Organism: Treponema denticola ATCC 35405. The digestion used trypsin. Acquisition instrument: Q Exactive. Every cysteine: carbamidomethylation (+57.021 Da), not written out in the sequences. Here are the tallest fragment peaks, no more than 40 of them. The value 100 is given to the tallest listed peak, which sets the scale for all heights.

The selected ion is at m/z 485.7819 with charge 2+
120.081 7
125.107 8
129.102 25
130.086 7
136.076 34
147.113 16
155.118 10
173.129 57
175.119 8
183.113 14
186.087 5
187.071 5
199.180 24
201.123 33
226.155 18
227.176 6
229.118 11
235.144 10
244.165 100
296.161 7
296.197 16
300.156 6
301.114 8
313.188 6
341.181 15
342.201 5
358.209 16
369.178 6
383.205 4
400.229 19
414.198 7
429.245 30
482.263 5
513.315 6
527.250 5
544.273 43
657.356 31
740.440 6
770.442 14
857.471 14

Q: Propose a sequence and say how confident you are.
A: LSLIDANPK
Match probability: 99%

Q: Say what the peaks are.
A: y2 244.165, a2 173.129, y5 544.273, b2 201.123, y6 657.356, y4 429.245, y1-H2O 129.102, internal-LI-CO 199.180, y2-H2O 226.155, y3 358.209, b3-H2O 296.197, y1 147.113, y3-NH3 341.181, y7 770.442, b2-H2O 183.113, y8 857.471, internal-ID 229.118, internal-DAN 301.114, internal-IDAN 414.198, y1-NH3 130.086, internal-LI 227.176, internal-IDA 300.156, internal-DA 187.071, internal-AN 186.087, internal-LID 342.201, y5-NH3 527.250

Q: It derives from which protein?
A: YbbR-like protein (TDE_1908, Q73LF6), residues 296 to 304.